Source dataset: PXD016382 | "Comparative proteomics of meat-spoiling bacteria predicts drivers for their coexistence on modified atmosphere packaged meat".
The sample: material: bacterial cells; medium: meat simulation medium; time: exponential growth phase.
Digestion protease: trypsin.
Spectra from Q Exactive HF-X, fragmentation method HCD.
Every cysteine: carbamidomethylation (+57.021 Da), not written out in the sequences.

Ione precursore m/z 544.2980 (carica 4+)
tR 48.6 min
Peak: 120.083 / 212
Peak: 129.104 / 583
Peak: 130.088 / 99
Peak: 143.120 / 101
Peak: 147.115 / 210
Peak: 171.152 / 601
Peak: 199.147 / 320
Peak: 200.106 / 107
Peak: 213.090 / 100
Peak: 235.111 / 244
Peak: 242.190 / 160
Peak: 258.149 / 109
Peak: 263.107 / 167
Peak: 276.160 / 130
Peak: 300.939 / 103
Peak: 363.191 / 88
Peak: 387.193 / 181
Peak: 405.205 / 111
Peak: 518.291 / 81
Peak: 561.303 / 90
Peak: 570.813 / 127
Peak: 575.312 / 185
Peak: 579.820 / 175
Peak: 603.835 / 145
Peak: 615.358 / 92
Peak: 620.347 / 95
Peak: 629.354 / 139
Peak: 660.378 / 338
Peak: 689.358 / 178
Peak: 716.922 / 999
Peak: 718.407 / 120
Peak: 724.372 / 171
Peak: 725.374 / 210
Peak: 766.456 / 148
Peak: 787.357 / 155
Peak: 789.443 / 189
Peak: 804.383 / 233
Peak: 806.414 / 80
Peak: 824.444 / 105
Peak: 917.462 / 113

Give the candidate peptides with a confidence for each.
LKVGDKAPDFSVLDNGLEEK
P(correct): 99%

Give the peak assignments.
147.115 = y1, 276.160 = y2, 405.205 = y3, 518.291 = y4, 575.312 = y5, 689.358 = y6, 804.383 = y7, 242.190 = b2, 579.820 = b11 2+, 629.354 = b12 2+, 129.104 = y1-H2O, 130.088 = y1-NH3, 258.149 = y2-H2O, 387.193 = y3-H2O, 787.357 = y7-NH3, 570.813 = b11-H2O 2+, 620.347 = b12-H2O 2+, 120.083 = immonium F

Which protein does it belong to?
Thiol peroxidase (tpx, A0A291KH58, Brochothrix thermosphacta), residues 19 to 38.